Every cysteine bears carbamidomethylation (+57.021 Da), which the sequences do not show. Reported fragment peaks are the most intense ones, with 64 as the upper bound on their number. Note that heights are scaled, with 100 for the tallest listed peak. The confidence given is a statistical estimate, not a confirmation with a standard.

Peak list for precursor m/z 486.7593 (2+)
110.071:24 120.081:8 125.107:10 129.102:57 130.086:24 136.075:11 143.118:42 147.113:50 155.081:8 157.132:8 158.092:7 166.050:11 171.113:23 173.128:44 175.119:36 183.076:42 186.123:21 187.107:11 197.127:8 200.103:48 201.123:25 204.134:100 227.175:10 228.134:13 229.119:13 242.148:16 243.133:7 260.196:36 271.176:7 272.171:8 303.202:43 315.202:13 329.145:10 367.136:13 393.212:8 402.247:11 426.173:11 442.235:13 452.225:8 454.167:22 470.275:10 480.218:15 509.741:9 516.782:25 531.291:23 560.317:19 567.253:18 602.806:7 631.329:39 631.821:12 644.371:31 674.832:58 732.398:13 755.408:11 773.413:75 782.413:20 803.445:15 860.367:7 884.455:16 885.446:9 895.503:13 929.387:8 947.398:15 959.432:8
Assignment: AQELENLR
Confidence in the match: firm
Mass error: +0.5 ppm | Bond coverage: 5 of 7 | Observed mass: 971.504 Da | Residues the ladder does not order: A1-Q2, N6-L7
Ion assignments:
110.071 24 n/a
120.081 8 n/a
125.107 10 n/a
129.102 57 n/a
130.086 24 n/a
136.075 11 n/a
143.118 42 n/a
147.113 50 n/a
155.081 8 n/a
157.132 8 n/a
158.092 7 y1-NH3
166.050 11 n/a
171.113 23 n/a
173.128 44 n/a
175.119 36 y1
183.076 42 b2-NH3
186.123 21 n/a
187.107 11 n/a
197.127 8 n/a
200.103 48 b2
201.123 25 n/a
204.134 100 n/a
227.175 10 n/a
228.134 13 n/a
229.119 13 n/a
242.148 16 n/a
243.133 7 n/a
260.196 36 n/a
271.176 7 y2-NH3
272.171 8 n/a
303.202 43 n/a
315.202 13 n/a
329.145 10 b3
367.136 13 n/a
393.212 8 n/a
402.247 11 y3
426.173 11 n/a
442.235 13 n/a
452.225 8 n/a
454.167 22 n/a
470.275 10 n/a
480.218 15 n/a
509.741 9 n/a
516.782 25 n/a
531.291 23 y4
560.317 19 n/a
567.253 18 n/a
602.806 7 n/a
631.329 39 n/a
631.821 12 n/a
644.371 31 y5
674.832 58 n/a
732.398 13 n/a
755.408 11 y6-H2O
773.413 75 y6
782.413 20 n/a
803.445 15 n/a
860.367 7 n/a
884.455 16 n/a
885.446 9 n/a
895.503 13 n/a
929.387 8 n/a
947.398 15 n/a
959.432 8 n/a

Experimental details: Organism: Arabidopsis thaliana. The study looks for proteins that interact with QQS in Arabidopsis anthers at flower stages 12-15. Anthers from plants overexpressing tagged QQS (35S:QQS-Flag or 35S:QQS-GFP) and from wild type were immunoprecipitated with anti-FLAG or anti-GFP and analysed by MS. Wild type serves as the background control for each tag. Sample conditions: material: anthers; time: flower stage 12-15; genotype: QQS overexpression (35S:QQS-Flag); extract: anti-FLAG immunoprecipitation. Enzyme: trypsin. Precursors were fragmented using HCD; instrument: LTQ.